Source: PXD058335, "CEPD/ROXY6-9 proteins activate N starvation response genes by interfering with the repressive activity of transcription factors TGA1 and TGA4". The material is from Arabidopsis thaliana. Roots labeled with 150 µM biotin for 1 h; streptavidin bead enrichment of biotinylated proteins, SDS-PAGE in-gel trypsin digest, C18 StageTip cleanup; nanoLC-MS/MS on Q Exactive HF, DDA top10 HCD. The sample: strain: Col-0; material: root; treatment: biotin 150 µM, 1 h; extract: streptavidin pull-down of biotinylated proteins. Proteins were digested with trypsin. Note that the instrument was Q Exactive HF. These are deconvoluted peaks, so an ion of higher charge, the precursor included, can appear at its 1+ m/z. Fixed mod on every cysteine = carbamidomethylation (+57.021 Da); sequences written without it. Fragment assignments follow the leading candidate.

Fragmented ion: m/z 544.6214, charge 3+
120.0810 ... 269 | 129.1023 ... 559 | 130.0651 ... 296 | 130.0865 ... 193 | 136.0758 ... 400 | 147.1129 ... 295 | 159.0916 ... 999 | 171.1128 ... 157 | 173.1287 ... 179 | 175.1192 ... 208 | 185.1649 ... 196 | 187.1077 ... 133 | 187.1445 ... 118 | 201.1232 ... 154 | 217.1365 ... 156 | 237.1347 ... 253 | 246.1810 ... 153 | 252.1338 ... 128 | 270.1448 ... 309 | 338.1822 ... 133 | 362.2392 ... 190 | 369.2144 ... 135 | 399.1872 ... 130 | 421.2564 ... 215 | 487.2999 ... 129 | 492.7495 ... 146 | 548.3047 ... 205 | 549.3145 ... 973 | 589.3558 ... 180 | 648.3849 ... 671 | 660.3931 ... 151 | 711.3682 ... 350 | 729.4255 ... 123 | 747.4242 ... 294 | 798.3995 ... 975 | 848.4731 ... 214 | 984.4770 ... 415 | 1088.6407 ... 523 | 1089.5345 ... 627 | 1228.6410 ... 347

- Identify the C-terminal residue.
  K, lysine.

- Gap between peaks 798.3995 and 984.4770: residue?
  The residue mass of tryptophan (W) is 186.0793, which matches the gap of 186.0775.

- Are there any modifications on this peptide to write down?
  No reportable modification.

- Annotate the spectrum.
  147.1129 y1 +K, 362.2392 y3 +SK, 548.3047 y5 +AD, 711.3682 y6 +Y, 798.3995 y7 +S, 984.4770 y8 +W, 237.1347 b2 +HV, 421.2564 b4 +LA, 549.3145 b5 +Q, 648.3849 b6 +V, 129.1023 y1-H2O, 130.0865 y1-NH3, 136.0758 Imm-Y, 159.0916 Imm-W

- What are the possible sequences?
  HVLAQVWSYADSKK
Estimated probability: 0.99

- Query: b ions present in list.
  b2, b4, b5 and b6.

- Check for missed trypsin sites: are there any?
  1: after K13.

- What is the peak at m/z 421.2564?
  m/z 421.2564 represents b4, namely the first 4 residues (HVLA), charge 1+.